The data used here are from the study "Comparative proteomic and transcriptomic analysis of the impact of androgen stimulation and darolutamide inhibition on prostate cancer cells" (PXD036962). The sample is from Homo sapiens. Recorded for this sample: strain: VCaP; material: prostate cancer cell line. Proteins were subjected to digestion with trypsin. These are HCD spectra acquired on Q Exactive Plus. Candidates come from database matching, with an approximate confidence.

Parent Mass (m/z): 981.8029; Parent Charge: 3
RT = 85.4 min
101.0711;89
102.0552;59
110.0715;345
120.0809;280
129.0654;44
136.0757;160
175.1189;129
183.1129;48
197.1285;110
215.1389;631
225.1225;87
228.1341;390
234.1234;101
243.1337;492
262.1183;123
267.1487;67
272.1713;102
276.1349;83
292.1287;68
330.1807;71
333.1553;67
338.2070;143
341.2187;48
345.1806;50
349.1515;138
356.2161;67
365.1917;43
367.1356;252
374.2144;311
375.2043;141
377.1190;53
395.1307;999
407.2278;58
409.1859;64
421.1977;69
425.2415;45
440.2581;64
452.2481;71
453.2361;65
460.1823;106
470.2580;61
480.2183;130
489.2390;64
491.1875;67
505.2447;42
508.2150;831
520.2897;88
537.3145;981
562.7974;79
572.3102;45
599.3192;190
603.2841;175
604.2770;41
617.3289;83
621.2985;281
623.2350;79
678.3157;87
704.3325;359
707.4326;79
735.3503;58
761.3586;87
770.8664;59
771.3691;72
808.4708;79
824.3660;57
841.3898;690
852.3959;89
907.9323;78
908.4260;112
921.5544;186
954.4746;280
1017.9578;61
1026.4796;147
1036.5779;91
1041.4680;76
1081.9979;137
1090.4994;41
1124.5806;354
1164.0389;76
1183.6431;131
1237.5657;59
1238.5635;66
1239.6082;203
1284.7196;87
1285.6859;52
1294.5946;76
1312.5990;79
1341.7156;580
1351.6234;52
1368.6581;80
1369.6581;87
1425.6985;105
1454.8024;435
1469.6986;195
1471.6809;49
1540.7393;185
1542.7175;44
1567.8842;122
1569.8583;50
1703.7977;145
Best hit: EILNFFQGYQYATEDGLIHTNDQAR (very strong)
Modifications: none | Formula: C131H191N35O43 | Theoretical neutral mass: 2942.3835 Da | Error: +1.1 ppm | Share of listed intensity explained: 53% | Backbone bonds with an ion: 19 of 24 | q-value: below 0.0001 | From protein: Epithelial splicing regulatory protein 1 (ESRP1, Q6NXG1) | Species: Homo sapiens | Precursor neutral mass: 2942.387 Da | Order taken from the database: E1-I2, G8-Q10, G16-L17, Q23-A24
Marked peaks:
* 841.3898 = y7
* 215.1389 = a2
* 243.1337 = b2
* 228.1341 = int LN
* 704.3325 = y6
* 1124.5806 = y10
* 110.0715 = Imm-H
* 374.2144 = y3
* 120.0809 = Imm-F
* 954.4746 = y8
* 1239.6082 = y11
* 1469.6986 = y13
* 599.3192 = b5-H2O
* 1540.7393 = y14
* 603.2841 = y5
* 136.0757 = Imm-Y
* 1026.4796 = y18(2+)
* 1703.7977 = y15
* 338.2070 = b3-H2O
* 375.2043 = int LNF
* 349.1515 = int QGY
* 1081.9979 = y19-NH3(2+)
* 175.1189 = y1
* 262.1183 = int NF
* 234.1234 = int NF-CO
* 101.0711 = Imm-Q
* 852.3959 = y15(2+)
* 225.1225 = b2-H2O
* 1369.6581 = y12+i
* 276.1349 = int FQ
* 617.3289 = b5
* 1368.6581 = y12
* 562.7974 = y10(2+)
* 1294.5946 = y22(2+)
* 1164.0389 = y20(2+)
* 771.3691 = y14(2+)+i
* 452.2481 = b4-H2O
* 421.1977 = y7(2+)
* 292.1287 = int YQ
* 356.2161 = b3
* 333.1553 = int FQG
* 453.2361 = b4-NH3
* 409.1859 = int NFF
* 489.2390 = y4
* 1017.9578 = y18-NH3(2+)
* 470.2580 = b4
* 102.0552 = a1
* 770.8664 = y14(2+)
* 1237.5657 = y21(2+)
* 735.3503 = y13(2+)
* 824.3660 = y7-NH3
* 1351.6234 = y12-NH3
* 341.2187 = int ILN
* 1090.4994 = y19(2+)